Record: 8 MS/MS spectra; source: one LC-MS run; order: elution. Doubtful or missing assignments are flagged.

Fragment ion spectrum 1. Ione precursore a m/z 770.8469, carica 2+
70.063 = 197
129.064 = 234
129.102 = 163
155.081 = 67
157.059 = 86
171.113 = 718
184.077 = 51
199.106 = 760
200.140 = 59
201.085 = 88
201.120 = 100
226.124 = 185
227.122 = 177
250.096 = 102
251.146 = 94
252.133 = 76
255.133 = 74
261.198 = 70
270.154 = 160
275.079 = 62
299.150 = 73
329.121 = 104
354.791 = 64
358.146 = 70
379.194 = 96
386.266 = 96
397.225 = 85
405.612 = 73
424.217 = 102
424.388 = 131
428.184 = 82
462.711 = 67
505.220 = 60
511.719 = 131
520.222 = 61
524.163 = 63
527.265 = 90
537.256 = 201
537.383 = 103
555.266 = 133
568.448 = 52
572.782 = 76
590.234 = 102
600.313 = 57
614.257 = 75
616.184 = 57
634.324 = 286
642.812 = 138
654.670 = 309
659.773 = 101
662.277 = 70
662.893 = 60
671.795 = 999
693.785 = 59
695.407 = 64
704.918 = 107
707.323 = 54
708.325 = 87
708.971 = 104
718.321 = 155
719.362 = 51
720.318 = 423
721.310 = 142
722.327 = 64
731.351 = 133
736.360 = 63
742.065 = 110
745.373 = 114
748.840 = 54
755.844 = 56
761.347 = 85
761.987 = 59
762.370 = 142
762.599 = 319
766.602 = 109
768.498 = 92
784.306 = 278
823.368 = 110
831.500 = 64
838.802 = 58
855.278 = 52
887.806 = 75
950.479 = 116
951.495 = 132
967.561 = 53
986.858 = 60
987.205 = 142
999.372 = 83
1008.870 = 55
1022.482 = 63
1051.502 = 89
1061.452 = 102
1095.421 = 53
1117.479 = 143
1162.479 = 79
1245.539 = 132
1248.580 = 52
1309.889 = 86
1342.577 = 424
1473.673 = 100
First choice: TPPQMYPMDTMTK
ID confidence: almost certain, 99%
Fragment ions: 70.063 is Imm-P, 129.102 is y1-H2O, 171.113 is a2, 199.106 is b2, 379.194 is y3, 424.217 is b4, 520.222 is int. PQMY, 527.265 is a5, 537.256 is b5-H2O, 555.266 is b5, 614.257 is y10-H2O^2, 671.795 is y11^2, 718.321 is b6, 720.318 is y12^2, 823.368 is y7, 1061.452 is b9, 1117.479 is y9, 1162.479 is b10, 1245.539 is y10, 1342.577 is y11

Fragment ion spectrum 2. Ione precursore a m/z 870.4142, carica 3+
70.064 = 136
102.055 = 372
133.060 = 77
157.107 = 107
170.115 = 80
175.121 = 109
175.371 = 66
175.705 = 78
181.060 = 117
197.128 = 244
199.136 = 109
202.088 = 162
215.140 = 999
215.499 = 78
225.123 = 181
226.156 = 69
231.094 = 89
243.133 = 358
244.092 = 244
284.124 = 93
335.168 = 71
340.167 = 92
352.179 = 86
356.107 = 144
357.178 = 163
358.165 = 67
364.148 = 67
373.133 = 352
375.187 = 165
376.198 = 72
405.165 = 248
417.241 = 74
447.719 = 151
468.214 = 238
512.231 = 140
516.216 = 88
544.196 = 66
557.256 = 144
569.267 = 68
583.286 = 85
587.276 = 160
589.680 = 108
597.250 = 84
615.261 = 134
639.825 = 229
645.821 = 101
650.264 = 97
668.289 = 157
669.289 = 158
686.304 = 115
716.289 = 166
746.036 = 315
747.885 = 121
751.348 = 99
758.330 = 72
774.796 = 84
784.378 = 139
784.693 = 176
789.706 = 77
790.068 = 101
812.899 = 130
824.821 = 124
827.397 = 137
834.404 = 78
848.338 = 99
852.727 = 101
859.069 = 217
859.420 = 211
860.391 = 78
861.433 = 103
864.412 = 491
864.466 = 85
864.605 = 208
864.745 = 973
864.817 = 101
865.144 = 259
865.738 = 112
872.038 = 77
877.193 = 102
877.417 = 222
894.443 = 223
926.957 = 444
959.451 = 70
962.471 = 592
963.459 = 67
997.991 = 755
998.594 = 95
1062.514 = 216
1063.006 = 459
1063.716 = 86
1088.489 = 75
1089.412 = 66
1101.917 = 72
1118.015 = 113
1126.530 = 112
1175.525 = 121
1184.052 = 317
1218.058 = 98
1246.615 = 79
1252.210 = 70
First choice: EIDQEAAVEMSQLRDPQHDLER
ID confidence: almost certain, 99%
Fragment ions: 70.064 is Imm-P, 102.055 is a1, 157.107 is y1-H2O, 175.121 is y1, 215.140 is a2, 225.123 is b2-H2O, 243.133 is b2, 244.092 is int. DQ, 335.168 is y5^2, 357.178 is int. IDQ, 358.165 is b3, 373.133 is int. DQE, 417.241 is y3, 447.719 is y7^2, 468.214 is b4-H2O, 583.286 is y9^2, 597.250 is b5-H2O, 615.261 is b5, 639.825 is y10^2, 668.289 is b6-H2O, 686.304 is b6, 789.706 is y20^3, 812.899 is y13^2, 827.397 is y21^3, 864.412 is prec-H2O^3, 864.745 is prec-NH3^3, 877.417 is y14^2, 894.443 is y7, 926.957 is y15^2, 962.471 is y16^2, 997.991 is y17^2, 1062.514 is y18^2, 1088.489 is b19-NH3^2, 1118.015 is y19-NH3^2, 1126.530 is y19^2, 1175.525 is y20-NH3^2, 1184.052 is y20^2, 1218.058 is b21^2

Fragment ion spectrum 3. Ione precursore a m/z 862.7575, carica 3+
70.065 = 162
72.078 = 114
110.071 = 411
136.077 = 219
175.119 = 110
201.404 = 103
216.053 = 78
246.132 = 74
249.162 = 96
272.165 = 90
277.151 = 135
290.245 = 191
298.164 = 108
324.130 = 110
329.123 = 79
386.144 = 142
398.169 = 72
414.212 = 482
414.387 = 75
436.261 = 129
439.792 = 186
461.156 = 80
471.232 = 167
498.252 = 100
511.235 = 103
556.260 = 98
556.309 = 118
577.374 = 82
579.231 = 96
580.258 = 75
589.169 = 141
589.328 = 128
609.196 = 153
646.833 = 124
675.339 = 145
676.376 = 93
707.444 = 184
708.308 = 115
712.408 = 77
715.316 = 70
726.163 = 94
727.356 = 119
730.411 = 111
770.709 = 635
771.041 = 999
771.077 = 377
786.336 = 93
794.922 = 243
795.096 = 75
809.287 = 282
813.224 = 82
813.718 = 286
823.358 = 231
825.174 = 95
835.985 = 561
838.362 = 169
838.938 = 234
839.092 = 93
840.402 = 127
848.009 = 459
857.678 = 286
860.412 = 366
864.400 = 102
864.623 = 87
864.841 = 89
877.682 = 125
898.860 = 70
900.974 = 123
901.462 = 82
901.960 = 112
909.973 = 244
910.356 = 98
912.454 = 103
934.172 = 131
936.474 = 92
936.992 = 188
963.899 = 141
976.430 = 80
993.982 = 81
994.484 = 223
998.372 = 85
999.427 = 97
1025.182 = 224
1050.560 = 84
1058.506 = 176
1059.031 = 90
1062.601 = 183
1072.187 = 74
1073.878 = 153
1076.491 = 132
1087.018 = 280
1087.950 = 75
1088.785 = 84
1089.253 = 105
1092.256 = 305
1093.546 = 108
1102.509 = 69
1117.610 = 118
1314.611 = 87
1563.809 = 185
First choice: IYHGEDAPDERWPWQASLLFR
ID confidence: almost certain, 99%
Fragment ions: 70.065 is Imm-P, 110.071 is Imm-H, 136.077 is Imm-Y, 175.119 is y1, 249.162 is a2, 277.151 is b2, 324.130 is int. HGE, 414.212 is b3, 471.232 is b4, 715.316 is b6, 730.411 is y11^2, 786.336 is b7, 794.922 is y12^2, 900.974 is y14^2, 936.474 is y15^2, 976.430 is b16^2, 993.982 is y16^2, 1058.506 is y17^2, 1076.491 is b18^2, 1087.018 is y18^2, 1117.610 is y9

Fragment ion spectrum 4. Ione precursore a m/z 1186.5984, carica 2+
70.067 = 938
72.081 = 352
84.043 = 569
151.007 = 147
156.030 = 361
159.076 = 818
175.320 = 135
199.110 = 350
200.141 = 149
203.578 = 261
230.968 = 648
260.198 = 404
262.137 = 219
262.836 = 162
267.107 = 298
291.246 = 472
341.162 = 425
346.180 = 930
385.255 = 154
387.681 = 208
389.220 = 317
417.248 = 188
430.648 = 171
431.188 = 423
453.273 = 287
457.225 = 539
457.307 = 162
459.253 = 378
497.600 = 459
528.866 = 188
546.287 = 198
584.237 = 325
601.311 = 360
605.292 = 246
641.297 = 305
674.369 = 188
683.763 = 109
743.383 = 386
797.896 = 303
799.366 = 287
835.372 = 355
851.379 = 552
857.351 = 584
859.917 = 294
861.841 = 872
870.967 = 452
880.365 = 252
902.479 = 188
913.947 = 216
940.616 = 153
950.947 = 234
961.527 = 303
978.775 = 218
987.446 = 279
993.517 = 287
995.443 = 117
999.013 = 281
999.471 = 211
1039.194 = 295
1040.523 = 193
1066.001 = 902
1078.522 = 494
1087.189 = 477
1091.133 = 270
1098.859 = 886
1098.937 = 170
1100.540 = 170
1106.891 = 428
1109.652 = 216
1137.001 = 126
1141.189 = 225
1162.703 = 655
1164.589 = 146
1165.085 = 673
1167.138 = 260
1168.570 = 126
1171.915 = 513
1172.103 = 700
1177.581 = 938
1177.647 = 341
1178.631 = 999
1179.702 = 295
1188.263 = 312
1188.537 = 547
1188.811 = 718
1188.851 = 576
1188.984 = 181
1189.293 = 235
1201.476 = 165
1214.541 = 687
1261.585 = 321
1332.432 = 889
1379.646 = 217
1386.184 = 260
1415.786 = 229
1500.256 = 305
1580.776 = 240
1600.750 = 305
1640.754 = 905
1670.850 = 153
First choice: unassigned

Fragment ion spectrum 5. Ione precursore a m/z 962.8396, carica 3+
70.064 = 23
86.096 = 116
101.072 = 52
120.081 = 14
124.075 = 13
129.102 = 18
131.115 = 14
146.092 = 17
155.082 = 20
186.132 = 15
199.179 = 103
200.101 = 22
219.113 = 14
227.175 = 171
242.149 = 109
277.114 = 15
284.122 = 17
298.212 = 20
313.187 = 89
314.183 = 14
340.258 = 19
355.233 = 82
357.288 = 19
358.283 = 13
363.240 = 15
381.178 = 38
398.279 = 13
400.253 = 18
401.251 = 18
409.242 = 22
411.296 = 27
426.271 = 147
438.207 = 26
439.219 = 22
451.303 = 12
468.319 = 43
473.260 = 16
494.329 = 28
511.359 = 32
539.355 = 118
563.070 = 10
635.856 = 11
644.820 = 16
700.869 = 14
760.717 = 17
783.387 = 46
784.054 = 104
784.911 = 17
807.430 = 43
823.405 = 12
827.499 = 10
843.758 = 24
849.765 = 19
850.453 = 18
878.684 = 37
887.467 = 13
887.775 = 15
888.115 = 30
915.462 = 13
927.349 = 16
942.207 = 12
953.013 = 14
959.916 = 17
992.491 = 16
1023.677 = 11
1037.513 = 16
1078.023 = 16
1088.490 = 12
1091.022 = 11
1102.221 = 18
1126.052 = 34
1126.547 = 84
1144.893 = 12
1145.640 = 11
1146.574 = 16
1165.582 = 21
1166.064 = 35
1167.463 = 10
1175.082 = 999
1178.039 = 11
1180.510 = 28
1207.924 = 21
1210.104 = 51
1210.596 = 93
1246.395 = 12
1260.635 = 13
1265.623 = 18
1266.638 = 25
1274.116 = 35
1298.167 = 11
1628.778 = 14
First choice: LLIQAPPGEFLNAFDDLC[Carbamidomethyl]LLVRDEK
ID confidence: highly likely, 90%
Fragment ions: 70.064 is Imm-P, 86.096 is Imm-L/I, 101.072 is Imm-Q, 120.081 is Imm-F, 129.102 is y1-H2O, 199.179 is a2, 227.175 is b2, 284.122 is int. PGE, 313.187 is int. IQA, 340.258 is b3, 355.233 is int. LIQ, 381.178 is int. PPGE, 426.271 is int. LIQA, 468.319 is b4, 511.359 is a5, 539.355 is b5, 1126.052 is y19^2, 1126.547 is y19^2 iso1, 1145.640 is y9, 1165.582 is y20-H2O^2, 1166.064 is y20-NH3^2, 1210.104 is y21^2, 1210.596 is y21^2 iso1, 1265.623 is y22-NH3^2, 1274.116 is y22^2

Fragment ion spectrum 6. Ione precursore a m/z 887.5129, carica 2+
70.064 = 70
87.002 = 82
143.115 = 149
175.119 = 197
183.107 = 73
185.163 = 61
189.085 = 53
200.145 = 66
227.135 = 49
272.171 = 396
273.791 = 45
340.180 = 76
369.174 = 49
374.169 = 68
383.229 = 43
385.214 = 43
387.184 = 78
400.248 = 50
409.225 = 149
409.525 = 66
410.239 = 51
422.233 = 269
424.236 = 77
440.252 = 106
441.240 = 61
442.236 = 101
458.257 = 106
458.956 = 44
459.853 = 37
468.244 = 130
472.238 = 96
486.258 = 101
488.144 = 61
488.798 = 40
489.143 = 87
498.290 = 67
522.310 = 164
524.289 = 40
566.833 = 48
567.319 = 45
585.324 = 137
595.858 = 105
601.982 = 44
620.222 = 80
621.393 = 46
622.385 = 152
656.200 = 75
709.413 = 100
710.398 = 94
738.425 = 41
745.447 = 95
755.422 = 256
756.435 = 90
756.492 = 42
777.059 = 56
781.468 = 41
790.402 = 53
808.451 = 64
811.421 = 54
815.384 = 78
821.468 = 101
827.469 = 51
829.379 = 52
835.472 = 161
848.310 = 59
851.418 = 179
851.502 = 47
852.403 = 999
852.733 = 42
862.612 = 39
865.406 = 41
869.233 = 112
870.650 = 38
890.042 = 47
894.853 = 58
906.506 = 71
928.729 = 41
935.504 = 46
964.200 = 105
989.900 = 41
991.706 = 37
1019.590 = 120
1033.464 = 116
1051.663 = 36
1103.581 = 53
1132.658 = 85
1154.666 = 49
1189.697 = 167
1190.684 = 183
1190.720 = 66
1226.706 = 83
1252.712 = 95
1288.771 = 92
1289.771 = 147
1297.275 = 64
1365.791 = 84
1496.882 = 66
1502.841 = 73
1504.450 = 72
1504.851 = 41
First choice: GLDTVVGLLADVVLHPR
ID confidence: almost certain, 99%
Fragment ions: 70.064 is Imm-P, 143.115 is a2, 175.119 is y1, 272.171 is y2, 369.174 is b4-H2O, 387.184 is b4, 409.225 is y3, 458.257 is a5, 468.244 is b5-H2O, 486.258 is b5, 522.310 is y4, 566.833 is y10^2, 567.319 is b6-H2O, 585.324 is b6, 621.393 is y5, 755.422 is b8, 835.472 is y7, 906.506 is y8, 1019.590 is y9, 1132.658 is y10, 1189.697 is y11, 1252.712 is b13, 1288.771 is y12, 1365.791 is b14, 1502.841 is b15

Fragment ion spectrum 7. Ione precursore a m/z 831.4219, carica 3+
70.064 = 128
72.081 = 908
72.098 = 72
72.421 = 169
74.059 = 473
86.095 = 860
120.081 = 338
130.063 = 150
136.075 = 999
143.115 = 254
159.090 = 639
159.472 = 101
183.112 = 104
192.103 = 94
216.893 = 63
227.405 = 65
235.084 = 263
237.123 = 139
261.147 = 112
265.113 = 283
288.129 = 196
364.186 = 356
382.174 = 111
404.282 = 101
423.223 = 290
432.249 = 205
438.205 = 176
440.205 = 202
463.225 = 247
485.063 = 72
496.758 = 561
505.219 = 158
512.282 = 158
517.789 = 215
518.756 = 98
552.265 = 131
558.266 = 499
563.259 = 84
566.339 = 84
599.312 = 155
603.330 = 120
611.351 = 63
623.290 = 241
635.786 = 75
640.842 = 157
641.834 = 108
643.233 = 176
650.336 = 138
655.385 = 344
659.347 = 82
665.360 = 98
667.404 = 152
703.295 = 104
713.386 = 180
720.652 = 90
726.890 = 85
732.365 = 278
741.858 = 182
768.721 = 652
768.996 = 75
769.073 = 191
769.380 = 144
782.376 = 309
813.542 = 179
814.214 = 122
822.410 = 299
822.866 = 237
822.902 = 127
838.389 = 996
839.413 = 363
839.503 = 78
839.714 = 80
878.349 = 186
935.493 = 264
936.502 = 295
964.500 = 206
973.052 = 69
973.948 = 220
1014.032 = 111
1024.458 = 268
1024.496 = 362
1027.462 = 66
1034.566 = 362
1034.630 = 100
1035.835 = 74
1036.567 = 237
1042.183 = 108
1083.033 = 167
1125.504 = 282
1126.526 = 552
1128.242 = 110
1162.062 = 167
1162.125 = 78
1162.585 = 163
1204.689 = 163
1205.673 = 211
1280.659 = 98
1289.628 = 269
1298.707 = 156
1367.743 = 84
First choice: VAPPFVAFYLVYTWGTQEFEK
ID confidence: highly likely, 90%
Fragment ions: 70.064 is Imm-P, 72.081 is Imm-V, 74.059 is y1^2, 86.095 is Imm-L/I, 120.081 is Imm-F, 136.075 is Imm-Y, 143.115 is a2, 159.090 is Imm-W, 364.186 is int. VYT, 382.174 is int. AFY, 423.223 is y3, 512.282 is b5, 552.265 is y4, 563.259 is y9^2, 611.351 is b6, 635.786 is y10-H2O^2, 659.347 is int. PPFVAF, 741.858 is y12-H2O^2, 838.389 is y7, 1024.458 is y8, 1125.504 is y9, 1204.689 is b11, 1367.743 is b12

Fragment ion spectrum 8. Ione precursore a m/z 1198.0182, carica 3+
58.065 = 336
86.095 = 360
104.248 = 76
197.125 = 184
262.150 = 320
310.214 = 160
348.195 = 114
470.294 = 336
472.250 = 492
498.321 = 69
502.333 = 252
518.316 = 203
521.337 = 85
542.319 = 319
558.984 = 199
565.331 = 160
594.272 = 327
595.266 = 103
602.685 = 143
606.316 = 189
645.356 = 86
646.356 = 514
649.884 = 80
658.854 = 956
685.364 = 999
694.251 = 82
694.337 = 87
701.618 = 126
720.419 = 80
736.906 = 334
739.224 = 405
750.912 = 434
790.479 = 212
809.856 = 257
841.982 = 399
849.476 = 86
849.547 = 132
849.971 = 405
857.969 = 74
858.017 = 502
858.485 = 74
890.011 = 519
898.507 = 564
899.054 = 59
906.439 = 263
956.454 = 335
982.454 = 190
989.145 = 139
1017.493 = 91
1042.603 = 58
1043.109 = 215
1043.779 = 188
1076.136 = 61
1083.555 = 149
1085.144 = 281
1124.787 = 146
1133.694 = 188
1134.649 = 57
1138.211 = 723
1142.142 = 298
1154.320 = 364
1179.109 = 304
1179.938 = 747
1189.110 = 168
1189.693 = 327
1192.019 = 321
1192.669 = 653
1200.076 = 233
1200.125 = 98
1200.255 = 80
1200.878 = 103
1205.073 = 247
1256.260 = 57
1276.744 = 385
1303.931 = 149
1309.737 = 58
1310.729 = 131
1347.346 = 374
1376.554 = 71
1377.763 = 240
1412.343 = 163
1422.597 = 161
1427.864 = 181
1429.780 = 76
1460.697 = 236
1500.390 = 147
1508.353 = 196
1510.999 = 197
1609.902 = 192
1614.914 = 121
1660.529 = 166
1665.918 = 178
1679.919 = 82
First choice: MFGVSLRDPSLLLAITVIGVTVLLFTLKSMNSR
ID confidence: highly likely, 90%
Fragment ions: 86.095 is Imm-L/I, 262.150 is y2, 472.250 is int. SLRD, 594.272 is y5, 646.356 is y11-H2O^2, 658.854 is b12^2, 750.912 is b14^2, 849.476 is b16-NH3^2, 857.969 is b16^2, 890.011 is y16^2, 898.507 is b17-H2O^2, 906.439 is b8, 1083.555 is y9, 1142.142 is b22^2, 1189.693 is b23-H2O^2, 1192.019 is prec-H2O^3, 1309.737 is y11, 1429.780 is b13, 1665.918 is y15

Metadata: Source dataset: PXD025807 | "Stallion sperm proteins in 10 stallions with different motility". Sample organism: Equus caballus. Experimental condition: material: spermatozoa; method: reversed-phase UHPLC, positive ESI, Q-TOF, auto MS/MS, label-free. The peptides result from digestion with trypsin. The fragments were produced by CID.